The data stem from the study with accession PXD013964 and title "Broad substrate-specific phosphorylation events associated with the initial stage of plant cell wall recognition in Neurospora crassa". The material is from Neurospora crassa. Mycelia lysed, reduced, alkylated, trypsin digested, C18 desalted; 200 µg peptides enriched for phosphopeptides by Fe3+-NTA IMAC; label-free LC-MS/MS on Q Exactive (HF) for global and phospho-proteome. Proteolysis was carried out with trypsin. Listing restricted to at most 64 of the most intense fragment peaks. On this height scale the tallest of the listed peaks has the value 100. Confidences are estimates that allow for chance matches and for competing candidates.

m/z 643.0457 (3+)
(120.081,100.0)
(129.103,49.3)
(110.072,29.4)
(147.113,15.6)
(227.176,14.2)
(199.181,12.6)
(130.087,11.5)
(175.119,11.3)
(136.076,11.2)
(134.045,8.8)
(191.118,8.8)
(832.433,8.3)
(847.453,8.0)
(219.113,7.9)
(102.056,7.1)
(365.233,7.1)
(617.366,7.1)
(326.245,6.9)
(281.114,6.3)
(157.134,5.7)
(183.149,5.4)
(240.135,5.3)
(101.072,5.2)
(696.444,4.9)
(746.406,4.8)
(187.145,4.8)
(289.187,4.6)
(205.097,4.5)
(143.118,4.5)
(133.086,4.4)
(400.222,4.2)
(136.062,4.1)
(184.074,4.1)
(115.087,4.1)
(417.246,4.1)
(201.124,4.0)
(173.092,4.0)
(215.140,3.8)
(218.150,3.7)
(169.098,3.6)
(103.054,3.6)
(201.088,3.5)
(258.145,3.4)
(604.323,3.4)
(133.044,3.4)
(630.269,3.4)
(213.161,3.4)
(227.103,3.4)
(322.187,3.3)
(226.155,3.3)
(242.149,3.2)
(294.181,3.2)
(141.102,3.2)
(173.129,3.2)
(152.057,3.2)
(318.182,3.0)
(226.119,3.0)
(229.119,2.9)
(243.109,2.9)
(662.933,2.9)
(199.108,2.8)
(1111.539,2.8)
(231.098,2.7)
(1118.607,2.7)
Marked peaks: {"y1": 147.113, "y2": 218.150, "y3": 289.187, "y4": 417.246, "y6": 617.366, "y7": 746.406, "y8": 847.453, "y11": 1118.607, "b2": 227.176, "b6": 696.444, "y1-18": 129.103, "y1-17": 130.087, "y2-17": 201.124, "y4-17": 400.222, "a2": 199.181, "Imm-Q": 101.072, "Imm-E": 102.056}
Candidate sequences: {"LLKVNQIGTLTESIQAAK": "confident"}
PTMs: none
Formula: C85H151N23O27
Calculated mass: 1926.1150 Da
Matched intensity: 33%
Cleavages seen: 10 of 17
Protein: Enolase (emp-7, Q7RV85)
Position in protein: 345-362
Organism: Neurospora crassa
Termini: one end was not made by the enzyme